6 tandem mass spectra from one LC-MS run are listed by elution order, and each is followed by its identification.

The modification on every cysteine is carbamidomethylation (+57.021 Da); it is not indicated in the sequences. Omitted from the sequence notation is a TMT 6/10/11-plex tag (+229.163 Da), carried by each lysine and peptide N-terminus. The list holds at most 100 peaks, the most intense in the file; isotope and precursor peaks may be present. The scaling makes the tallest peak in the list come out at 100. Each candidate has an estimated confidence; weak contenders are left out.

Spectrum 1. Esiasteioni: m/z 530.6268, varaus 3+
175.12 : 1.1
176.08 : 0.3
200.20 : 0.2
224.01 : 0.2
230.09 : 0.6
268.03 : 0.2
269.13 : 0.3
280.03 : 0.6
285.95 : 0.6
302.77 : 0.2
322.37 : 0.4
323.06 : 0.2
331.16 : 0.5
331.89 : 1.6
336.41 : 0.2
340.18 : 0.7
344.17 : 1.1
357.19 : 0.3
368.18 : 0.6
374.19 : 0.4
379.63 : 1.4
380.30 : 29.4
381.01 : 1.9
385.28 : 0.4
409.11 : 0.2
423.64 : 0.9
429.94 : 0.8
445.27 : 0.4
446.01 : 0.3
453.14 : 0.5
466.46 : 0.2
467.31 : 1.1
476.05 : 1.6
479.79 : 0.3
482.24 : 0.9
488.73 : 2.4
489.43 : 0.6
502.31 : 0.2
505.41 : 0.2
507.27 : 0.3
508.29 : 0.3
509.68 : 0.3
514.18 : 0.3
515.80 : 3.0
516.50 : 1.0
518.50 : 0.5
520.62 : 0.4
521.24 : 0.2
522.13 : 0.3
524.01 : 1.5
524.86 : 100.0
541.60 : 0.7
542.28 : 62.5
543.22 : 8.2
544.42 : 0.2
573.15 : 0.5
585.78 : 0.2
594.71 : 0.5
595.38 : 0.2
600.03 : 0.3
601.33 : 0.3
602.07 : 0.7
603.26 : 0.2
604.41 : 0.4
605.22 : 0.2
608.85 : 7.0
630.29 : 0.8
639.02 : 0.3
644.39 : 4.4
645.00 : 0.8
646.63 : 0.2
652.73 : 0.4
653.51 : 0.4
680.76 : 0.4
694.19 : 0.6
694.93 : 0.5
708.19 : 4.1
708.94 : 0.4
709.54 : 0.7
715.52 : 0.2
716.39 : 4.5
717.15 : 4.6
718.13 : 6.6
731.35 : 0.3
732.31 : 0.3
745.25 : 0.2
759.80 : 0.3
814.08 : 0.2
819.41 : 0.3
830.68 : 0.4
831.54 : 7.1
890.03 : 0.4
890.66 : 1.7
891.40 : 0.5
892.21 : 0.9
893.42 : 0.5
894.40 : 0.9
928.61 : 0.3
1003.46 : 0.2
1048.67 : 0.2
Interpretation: KGDSSDPAAQR
ID confidence: very high, 99%
Not ruled out: nothing close
Chemical formula: C60[13C]8H114N18[15N]2O23; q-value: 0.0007
Explained peaks:
380.30 b3 2+
515.80 b6-H2O 2+
542.28 y5
543.22 y5 isotope
608.85 b8 2+
708.19 b10 2+
831.54 y8

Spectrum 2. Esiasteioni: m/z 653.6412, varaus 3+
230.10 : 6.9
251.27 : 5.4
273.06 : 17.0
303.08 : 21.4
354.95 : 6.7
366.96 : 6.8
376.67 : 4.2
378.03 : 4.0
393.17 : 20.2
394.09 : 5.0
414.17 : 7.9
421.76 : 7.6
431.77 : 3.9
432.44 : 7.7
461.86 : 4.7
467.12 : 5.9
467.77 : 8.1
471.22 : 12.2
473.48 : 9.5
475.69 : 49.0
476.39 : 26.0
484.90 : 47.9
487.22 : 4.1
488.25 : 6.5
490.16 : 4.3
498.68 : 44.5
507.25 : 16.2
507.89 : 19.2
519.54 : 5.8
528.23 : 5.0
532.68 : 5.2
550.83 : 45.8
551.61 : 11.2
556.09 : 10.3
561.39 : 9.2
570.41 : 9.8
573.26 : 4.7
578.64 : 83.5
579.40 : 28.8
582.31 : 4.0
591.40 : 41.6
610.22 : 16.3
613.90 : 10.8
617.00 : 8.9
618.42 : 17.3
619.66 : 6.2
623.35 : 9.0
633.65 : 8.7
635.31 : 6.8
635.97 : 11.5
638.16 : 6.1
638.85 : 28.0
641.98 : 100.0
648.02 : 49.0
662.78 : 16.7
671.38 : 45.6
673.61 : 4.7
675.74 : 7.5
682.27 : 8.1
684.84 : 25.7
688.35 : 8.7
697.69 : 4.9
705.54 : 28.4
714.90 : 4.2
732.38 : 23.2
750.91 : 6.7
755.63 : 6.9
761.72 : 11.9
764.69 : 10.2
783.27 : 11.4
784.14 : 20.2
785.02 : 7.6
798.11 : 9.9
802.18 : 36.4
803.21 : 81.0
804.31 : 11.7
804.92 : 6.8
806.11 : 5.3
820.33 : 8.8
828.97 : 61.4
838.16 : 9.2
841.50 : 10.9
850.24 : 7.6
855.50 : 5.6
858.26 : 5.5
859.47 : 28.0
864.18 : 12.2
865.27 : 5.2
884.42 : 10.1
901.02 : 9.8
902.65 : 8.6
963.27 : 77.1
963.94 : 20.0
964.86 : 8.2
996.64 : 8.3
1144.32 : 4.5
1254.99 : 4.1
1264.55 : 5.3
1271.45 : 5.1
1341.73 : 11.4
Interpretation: YPTPNGHCANWEAGR
ID confidence: very high, 99%
Not ruled out: nothing close
Chemical formula: C82[13C]4H124N25[15N]O25S; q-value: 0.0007
Explained peaks:
303.08 y3
393.17 b1
394.09 b1 isotope
414.17 y4-H2O
490.16 b2
498.68 b7 2+
550.83 y9 2+
573.26 b3-H2O
578.64 b8 2+
591.40 b3
618.42 y5
671.38 b10 2+
684.84 y12 2+
688.35 b4
732.38 y6
764.69 b11 2+
784.14 y14 2+
802.18 b5
803.21 y7
804.31 y7 isotope
828.97 b12 2+
859.47 b6
864.18 b13 2+
963.27 y8
996.64 b7
1271.45 y11
1341.73 b10

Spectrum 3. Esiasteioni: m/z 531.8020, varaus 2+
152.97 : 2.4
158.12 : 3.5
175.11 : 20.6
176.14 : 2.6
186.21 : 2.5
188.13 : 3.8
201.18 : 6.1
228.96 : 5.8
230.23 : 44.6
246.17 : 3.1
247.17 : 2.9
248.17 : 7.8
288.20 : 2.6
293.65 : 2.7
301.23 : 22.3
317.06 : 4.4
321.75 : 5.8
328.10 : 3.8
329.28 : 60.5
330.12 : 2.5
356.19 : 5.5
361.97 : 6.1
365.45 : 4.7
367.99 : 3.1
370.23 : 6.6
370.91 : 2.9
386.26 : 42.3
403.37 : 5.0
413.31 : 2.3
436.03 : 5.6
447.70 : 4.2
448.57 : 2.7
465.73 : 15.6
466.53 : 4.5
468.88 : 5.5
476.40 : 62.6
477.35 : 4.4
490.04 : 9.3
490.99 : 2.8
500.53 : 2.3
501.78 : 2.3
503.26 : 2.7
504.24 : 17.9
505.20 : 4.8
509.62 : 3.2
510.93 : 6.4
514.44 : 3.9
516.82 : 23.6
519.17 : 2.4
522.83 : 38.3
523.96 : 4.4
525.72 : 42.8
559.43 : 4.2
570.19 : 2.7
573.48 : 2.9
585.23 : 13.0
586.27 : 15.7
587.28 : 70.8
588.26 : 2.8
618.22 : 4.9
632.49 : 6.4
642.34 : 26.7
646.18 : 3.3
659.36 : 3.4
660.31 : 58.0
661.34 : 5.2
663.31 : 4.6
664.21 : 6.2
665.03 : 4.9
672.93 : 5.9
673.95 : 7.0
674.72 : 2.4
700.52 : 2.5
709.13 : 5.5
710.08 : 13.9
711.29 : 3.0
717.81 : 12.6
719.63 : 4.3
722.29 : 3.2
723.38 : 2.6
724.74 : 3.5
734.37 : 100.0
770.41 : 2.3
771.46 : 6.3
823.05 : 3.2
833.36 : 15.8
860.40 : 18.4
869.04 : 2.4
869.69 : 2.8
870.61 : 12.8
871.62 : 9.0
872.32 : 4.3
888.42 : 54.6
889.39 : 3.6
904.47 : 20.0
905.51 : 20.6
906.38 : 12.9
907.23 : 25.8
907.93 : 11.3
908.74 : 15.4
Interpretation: VFPSPMR
ID confidence: high, 85%
Not ruled out: nothing close
Chemical formula: C46[13C]4H80N11[15N]O11S; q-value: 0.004
Explained peaks:
158.12 y1-NH3
175.11 y1
301.23 a1
329.28 b1
476.40 b2
477.35 b2 isotope
490.04 y4
490.99 y4 isotope
522.83 precursor-H2O 2+
573.48 b3
587.28 y5
588.26 y5 isotope
642.34 b4-H2O
660.31 b4
661.34 b4 isotope
734.37 y6
870.61 b6-H2O
871.62 b6-H2O isotope
888.42 b6
889.39 b6 isotope

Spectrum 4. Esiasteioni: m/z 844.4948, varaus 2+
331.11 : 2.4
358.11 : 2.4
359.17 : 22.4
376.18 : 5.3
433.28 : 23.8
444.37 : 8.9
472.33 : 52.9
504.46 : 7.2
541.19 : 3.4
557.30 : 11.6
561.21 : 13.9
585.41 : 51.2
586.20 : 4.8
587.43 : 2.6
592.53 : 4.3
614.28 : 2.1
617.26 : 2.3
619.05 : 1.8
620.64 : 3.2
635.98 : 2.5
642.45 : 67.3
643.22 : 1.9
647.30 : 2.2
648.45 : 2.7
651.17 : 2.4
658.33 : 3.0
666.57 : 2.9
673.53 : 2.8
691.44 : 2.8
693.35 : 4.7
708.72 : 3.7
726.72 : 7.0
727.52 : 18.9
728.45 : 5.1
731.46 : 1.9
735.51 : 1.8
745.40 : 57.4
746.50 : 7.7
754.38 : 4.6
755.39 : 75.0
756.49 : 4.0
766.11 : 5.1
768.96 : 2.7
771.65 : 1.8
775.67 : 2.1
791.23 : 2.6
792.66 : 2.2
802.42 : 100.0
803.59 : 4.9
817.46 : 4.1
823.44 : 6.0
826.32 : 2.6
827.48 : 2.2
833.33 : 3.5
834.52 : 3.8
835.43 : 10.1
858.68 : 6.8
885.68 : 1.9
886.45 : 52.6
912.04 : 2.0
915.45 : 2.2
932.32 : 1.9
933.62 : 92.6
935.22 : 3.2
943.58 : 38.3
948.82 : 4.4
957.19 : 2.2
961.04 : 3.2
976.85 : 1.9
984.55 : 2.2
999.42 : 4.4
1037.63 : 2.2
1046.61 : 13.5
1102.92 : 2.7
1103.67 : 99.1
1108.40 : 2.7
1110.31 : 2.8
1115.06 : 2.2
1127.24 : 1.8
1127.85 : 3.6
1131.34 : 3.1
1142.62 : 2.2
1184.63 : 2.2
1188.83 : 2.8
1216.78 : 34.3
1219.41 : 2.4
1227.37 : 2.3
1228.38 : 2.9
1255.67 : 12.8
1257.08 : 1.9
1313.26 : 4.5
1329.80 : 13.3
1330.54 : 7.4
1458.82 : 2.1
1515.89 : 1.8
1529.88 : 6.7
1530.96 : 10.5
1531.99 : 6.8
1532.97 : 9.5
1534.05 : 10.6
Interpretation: ELIGIMGPSGAGK
ID confidence: very high, 99%
Not ruled out: nothing close
Chemical formula: C69[13C]8H132N16[15N]2O21S; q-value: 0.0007
Explained peaks:
359.17 b1
376.18 y1
433.28 y2
444.37 a2
472.33 b2
504.46 y3
557.30 a3
561.21 y4
585.41 b3
642.45 b4
648.45 y5
727.52 a5
745.40 y6
746.50 y6 isotope
755.39 b5
756.49 b5 isotope
802.42 y7
803.59 y7 isotope
835.43 precursor-H2O 2+
886.45 b6
933.62 y8
943.58 b7
1046.61 y9
1103.67 y10
1184.63 b10
1216.78 y11
1255.67 b11
1329.80 y12

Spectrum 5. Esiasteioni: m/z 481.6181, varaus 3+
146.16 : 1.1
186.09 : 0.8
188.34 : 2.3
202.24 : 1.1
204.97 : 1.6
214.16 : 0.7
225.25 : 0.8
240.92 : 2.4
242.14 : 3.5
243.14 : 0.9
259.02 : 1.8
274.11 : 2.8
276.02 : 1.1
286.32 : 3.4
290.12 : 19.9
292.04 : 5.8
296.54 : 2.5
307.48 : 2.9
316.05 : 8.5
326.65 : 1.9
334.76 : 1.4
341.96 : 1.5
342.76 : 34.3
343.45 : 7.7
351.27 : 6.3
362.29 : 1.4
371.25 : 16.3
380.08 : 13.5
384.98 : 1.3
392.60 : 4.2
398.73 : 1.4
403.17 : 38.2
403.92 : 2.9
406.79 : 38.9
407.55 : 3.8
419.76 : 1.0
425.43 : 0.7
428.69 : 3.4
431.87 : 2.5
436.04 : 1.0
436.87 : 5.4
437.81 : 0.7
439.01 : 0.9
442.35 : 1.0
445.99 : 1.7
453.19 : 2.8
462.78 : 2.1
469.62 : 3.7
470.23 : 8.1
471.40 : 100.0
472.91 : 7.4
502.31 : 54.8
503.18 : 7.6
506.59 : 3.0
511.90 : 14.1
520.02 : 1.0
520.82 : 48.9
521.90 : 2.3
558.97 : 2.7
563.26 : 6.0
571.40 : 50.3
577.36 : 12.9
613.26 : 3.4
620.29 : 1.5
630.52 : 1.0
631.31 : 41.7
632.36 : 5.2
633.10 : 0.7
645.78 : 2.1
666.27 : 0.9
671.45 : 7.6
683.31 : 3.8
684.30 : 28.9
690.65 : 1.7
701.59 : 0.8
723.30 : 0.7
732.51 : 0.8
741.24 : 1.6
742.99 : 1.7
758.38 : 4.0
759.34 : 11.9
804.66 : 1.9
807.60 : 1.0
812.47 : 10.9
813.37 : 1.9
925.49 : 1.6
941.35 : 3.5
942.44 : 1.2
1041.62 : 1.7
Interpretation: VLELQEVIDR
ID confidence: very high, 99%
Not ruled out: nothing close
Chemical formula: C61[13C]4H112N15[15N]O20; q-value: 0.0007
Explained peaks:
290.12 y2
316.05 y5 2+
342.76 b4 2+
371.25 y6-H2O 2+
380.08 y6 2+
403.17 y3
406.79 b5 2+
436.87 y7 2+
471.40 b6 2+
502.31 y4
503.18 y4 isotope
511.90 b7-H2O 2+
520.82 b7 2+
571.40 b3
577.36 b8 2+
613.26 y5-H2O
631.31 y5
632.36 y5 isotope
684.30 b4
759.34 y6
812.47 b5
813.37 b5 isotope

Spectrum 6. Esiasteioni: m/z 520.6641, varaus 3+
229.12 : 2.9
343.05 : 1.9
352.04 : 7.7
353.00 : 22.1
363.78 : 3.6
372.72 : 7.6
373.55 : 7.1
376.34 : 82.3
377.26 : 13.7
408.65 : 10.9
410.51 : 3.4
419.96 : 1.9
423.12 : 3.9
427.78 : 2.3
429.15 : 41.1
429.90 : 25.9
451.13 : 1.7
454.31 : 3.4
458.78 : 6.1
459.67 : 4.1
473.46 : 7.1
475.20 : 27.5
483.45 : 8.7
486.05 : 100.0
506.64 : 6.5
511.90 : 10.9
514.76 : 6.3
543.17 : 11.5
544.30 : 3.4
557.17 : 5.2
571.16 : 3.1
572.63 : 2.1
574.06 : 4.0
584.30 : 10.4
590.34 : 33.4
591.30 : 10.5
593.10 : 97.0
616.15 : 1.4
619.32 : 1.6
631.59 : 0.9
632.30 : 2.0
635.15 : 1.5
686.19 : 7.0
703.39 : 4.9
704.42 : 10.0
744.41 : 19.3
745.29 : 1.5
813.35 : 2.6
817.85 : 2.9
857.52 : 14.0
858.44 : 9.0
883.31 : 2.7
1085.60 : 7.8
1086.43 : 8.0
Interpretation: ISNSLILDVK
ID confidence: very high, 99%
Not ruled out: nothing close
Chemical formula: C65[13C]8H128N14[15N]2O20; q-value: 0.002
Explained peaks:
363.78 b5-H2O 2+
372.72 b5 2+
376.34 y1
377.26 y1 isotope
408.65 y5 2+
429.15 b6 2+
475.20 y2
486.05 b7 2+
543.17 b8 2+
544.30 b3
584.30 b9-H2O 2+ or b9-NH3 2+
590.34 y3
591.30 y3 isotope
593.10 b9 2+
703.39 y4
744.41 b5
745.29 b5 isotope
857.52 b6
858.44 b6 isotope
1085.60 b8

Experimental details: Species listed for the study: Homo sapiens and Mus musculus. The study asks how the CTLH (GID) ubiquitin ligase complex, directed by YPEL5, eliminates RNA-regulatory proteins during late erythropoiesis. These runs are the 12 basic reversed-phase fractions of one TMT-multiplexed proteomics experiment on sorted blood reticulocytes, apparently comparing mice deficient in UBE2H or MAEA (CTLH pathway components) with controls. Sorted reticulocytes lysed in urea, reduced/alkylated, chloroform-methanol precipitated, Trypsin/LysC digested, TMT labeled, pooled, basic pH reversed-phase fractionated (12 fractions), nanoLC on Accucore C18, Orbitrap Lumos/Ascend with FAIMS in SPS-MS3 mode. Sample conditions: material: sorted blood reticulocytes; method: TMT multiplexed, SPS-MS3 with FAIMS; fraction: BPRP fraction 02. Proteins were cut into peptides with trypsin. The fragmentation method was CID. Fragment tolerance: 0.5 m/z.